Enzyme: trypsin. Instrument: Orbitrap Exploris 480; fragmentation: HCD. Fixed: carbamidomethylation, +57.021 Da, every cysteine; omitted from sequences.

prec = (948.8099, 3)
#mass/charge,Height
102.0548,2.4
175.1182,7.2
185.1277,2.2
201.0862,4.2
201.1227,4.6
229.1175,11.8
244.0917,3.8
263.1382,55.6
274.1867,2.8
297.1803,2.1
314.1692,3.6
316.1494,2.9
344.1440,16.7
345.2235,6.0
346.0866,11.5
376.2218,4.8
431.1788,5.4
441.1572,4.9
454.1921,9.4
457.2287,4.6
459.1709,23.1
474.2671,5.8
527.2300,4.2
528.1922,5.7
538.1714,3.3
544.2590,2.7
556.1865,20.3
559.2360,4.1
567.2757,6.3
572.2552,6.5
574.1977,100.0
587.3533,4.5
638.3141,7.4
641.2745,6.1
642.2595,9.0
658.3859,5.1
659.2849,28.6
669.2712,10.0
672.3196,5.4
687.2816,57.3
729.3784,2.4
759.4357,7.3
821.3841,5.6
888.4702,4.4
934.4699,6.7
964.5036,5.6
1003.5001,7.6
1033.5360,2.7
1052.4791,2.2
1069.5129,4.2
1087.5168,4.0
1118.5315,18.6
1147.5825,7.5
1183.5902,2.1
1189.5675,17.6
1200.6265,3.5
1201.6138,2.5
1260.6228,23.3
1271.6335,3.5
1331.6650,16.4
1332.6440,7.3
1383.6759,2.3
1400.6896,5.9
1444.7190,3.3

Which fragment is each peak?
175.1182 → y1
274.1867 → y2
345.2235 → y3
474.2671 → y4
587.3533 → y5
658.3859 → y6
759.4357 → y7
888.4702 → y8
1003.5001 → y9
1118.5315 → y10
1189.5675 → y11
1260.6228 → y12
1444.7190 → y14
316.1494 → b3
431.1788 → b4
559.2360 → b5
672.3196 → b6
1087.5168 → b10
1200.6265 → b11
1271.6335 → b12
1400.6896 → b13
1069.5129 → b10-H2O
1183.5902 → b11-NH3
1383.6759 → b13-NH3
314.1692 → LAE internal
344.1440 → DID internal
102.0548 → immonium E

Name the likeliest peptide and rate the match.
- SDIDQLNTSLLAEIAAADDETALEAVR | 99%